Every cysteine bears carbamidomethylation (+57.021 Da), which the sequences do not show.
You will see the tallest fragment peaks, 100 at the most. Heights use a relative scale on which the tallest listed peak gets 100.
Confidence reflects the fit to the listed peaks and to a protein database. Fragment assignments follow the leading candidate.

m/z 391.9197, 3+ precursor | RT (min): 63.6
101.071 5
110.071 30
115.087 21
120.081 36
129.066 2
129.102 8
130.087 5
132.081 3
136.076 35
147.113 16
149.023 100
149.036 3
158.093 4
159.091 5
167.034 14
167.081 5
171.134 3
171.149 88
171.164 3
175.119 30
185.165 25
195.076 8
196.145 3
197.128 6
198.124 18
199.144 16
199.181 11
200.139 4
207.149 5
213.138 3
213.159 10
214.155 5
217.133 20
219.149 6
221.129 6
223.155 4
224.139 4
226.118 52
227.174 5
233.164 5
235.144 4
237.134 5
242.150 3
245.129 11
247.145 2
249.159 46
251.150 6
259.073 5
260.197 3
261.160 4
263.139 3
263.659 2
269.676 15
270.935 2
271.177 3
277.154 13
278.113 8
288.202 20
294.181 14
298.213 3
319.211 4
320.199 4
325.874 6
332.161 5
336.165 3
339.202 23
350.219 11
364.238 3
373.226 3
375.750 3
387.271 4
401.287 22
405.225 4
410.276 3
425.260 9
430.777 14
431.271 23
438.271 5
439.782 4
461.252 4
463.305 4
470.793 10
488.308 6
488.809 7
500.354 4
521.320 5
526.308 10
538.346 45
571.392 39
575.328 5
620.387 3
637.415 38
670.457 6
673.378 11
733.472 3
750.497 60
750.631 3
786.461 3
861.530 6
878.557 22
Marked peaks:
175.119	y1
288.202	y2
401.287	y3
538.346	y4
269.676	y4(2+)
637.415	y5
319.211	y5(2+)
750.497	y6
375.750	y6(2+)
878.557	y7
439.782	y7(2+)
488.308	y8(2+)
325.874	y8(3+)
199.144	b2
158.093	y1-NH3
271.177	y2-NH3
521.320	y4-NH3
261.160	y4-NH3(2+)
620.387	y5-NH3
733.472	y6-NH3
861.530	y7-NH3
431.271	y7-NH3(2+)
171.149	a2
339.202	internal PQL
350.219	internal LVH
438.271	internal VPQL
463.305	internal LVHI
575.328	internal PQLVH
101.071	immonium Q
110.071	immonium H
488.809	y8(2+) 13C
First choice: VVPQLVHILR
Assignment confidence: 99%
Other contenders: nothing close
Modified residues: none
Molecular formula: C55H96N16O12
Error: -1.8 ppm
Explained intensity: 42%
Bonds covered: 8 of 9
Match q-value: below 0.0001
Order not shown by the fragments: none

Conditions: Source organism: Homo sapiens. Cleaved with trypsin. The peptide ions were fragmented by HCD; the mass spectrometer was Q Exactive Plus.